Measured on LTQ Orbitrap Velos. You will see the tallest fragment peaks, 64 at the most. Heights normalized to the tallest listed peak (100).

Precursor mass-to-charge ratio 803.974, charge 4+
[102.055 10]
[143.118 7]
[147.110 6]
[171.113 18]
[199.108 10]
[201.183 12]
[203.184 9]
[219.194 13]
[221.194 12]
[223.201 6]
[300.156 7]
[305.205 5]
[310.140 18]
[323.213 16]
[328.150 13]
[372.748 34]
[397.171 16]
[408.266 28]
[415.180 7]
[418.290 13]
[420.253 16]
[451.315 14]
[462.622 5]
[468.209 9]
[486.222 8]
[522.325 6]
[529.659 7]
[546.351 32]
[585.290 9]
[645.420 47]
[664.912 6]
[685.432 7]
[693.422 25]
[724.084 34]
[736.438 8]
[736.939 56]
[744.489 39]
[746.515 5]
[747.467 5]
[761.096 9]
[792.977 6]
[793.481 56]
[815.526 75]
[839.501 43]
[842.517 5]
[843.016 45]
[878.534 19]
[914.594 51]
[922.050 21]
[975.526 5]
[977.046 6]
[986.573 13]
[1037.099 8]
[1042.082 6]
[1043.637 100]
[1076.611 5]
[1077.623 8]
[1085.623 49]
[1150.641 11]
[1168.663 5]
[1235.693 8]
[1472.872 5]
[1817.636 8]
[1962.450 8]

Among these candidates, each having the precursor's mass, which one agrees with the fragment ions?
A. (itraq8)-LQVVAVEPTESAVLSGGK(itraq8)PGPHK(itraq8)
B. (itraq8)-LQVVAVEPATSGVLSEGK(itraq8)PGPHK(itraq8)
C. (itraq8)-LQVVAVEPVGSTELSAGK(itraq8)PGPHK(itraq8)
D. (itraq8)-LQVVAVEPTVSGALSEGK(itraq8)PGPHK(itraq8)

The answer is (itraq8)-LQVVAVEPTESAVLSGGK(itraq8)PGPHK(itraq8), option A. b and y ion matches: 23 for A, 15 for B, 15 for C and 16 for D.

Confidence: 0.99
Matched peaks:
ion	m/z
Imm-E	102.055
internal VA-CO	143.118
internal VA	171.113
internal PT	199.108
internal AVE	300.156
internal EPT-H2O	310.140
internal EPT	328.150
internal PTES	415.180
y5 2+	420.253
y1	451.315
y8 3+	462.622
internal PTESA	486.222
b2	546.351
internal PTESAV	585.290
b3	645.420
y7 2+	664.912
y3	685.432
y8 2+	693.422
y16 3+	724.084
y9 2+	736.939
b4	744.489
y10 2+	793.481
b5	815.526
y5	839.501
y11 2+	843.016
y12 2+	878.534
b6	914.594
y13 2+	922.050
y14 2+	986.573
y15 2+	1037.099
b7	1043.637
y16-H2O 2+	1076.611
y16 2+	1085.623
y9	1472.872